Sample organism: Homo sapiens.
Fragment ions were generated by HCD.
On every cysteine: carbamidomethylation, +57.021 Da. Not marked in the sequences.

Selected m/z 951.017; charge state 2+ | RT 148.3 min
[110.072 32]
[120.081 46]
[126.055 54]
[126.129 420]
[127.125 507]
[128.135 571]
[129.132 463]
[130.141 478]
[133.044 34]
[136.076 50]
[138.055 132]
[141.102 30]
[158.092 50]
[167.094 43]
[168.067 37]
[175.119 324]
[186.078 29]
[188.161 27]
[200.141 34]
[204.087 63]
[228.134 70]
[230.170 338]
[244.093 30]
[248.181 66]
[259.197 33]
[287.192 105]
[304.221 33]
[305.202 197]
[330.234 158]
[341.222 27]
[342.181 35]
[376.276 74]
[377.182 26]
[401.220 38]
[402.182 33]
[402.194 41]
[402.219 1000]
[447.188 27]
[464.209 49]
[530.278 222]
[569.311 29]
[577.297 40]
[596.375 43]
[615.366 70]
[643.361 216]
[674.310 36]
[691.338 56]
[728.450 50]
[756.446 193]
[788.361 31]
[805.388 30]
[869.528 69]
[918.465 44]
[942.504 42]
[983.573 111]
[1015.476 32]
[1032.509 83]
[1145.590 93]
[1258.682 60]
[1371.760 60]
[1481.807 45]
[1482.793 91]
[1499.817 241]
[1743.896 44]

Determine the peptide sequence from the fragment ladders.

The precursor at m/z 951.017, charge 2+, has a neutral mass of 1900.019 Da.

For the y series, read from the C-terminus and start from water plus a proton (19.018):
y1 175.119: +156.101 = R
y3 377.182: +202.063 = a gap, perhaps A + M, or D + S
y4 464.209: +87.027 = S
y5 577.297: +113.088 = L/I
y6 691.338: +114.041 = N
y7 805.388: +114.050 = N
y8 918.465: +113.077 = L/I
y9 1032.509: +114.044 = N
y10 1145.590: +113.081 = L/I
y11 1258.682: +113.092 = L/I
y12 1371.760: +113.078 = L/I
y13 1499.817: +128.057 = Q
Step from the final y ion to the whole peptide (MH+): 401.21 = an unassigned stretch

Sequence with mass gaps: (401.21 Da)QLLLNLNNLS(202.063 Da)R. Mass does not tell L from I, so L stands for either.

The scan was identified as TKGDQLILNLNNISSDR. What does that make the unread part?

401.21: TKGD, 401.191 by calculation
202.063: SD, 202.059 by calculation
The whole peptide comes to 1900.001 Da, against 1900.019 measured.

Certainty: fairly high
Ions assigned: y1-NH3 = 158.09, y1 = 175.12, y3 = 377.18, b4 = 402.19, y4-NH3 = 447.19, y4 = 464.21, y5 = 577.30, y6-NH3 = 674.31, y6 = 691.34, y7-NH3 = 788.36, y7 = 805.39, y8 = 918.47, parent-NH3^2 = 942.50, y9-NH3 = 1015.48, y9 = 1032.51, y10 = 1145.59, y11 = 1258.68, y12 = 1371.76, y13-H2O = 1481.81, y13-NH3 = 1482.79, y13 = 1499.82